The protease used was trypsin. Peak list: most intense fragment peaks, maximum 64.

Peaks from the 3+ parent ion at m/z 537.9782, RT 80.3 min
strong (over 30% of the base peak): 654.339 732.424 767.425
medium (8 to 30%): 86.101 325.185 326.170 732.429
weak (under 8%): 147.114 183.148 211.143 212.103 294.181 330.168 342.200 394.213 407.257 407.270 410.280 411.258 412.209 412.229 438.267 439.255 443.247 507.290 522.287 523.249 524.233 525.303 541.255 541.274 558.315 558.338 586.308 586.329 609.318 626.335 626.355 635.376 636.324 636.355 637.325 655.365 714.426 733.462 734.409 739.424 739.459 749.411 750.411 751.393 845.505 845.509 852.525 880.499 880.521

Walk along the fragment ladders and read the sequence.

The precursor at m/z 537.9782, charge 3+, has a neutral mass of 1610.913 Da.

The y series goes from the C-terminus, and its starting value is water plus a proton (19.018):
y1 147.114: +128.096 = K
y2 294.181: +147.067 = F
y3 407.270: +113.089 = L/I
y4 522.287: +115.017 = D
y5 635.376: +113.089 = L/I
y6 732.429: +97.053 = P
y7 845.509: +113.080 = L/I
Spacing between the final y ion and MH+: 766.41 = a stretch of undetermined residues

The b series is read from the N-terminus and starts from a proton (1.007):
b2 211.143: +210.136 = a gap that may be L/I + P (this step gives no order)
b3 325.185: +114.042 = N
b4 438.267: +113.082 = L/I
b5 525.303: +87.036 = S
b6 654.339: +129.036 = E
b7 767.425: +113.086 = L/I
b8 880.521: +113.096 = L/I

Partial sequence: <210.136>NLSELLPLDLFK. L stands for leucine or isoleucine, which have the same mass.

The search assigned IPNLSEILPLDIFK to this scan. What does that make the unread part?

210.136 = IP (calculated 210.137)
Whole peptide: calculated 1610.928 Da, measured 1610.913.

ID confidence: confident, 99%
Ion assignments: 147.114: y1 +K | 294.181: y2 +F | 407.270: y3 +I | 522.287: y4 +D | 635.376: y5 +L | 732.429: y6 +P | 845.509: y7 +L | 211.143: b2 +IP | 325.185: b3 +N | 438.267: b4 +L | 525.303: b5 +S | 654.339: b6 +E | 767.425: b7 +I | 880.521: b8 +L | 714.426: y6-H2O | 507.290: b5-H2O | 636.324: b6-H2O | 637.325: b6-NH3 | 749.411: b7-H2O | 750.411: b7-NH3 | 183.148: a2 | 212.103: internal-PN | 326.170: internal-PLD | 330.168: internal-LSE | 342.200: internal-LDI | 439.255: internal-LPLD | 443.247: internal-LSEI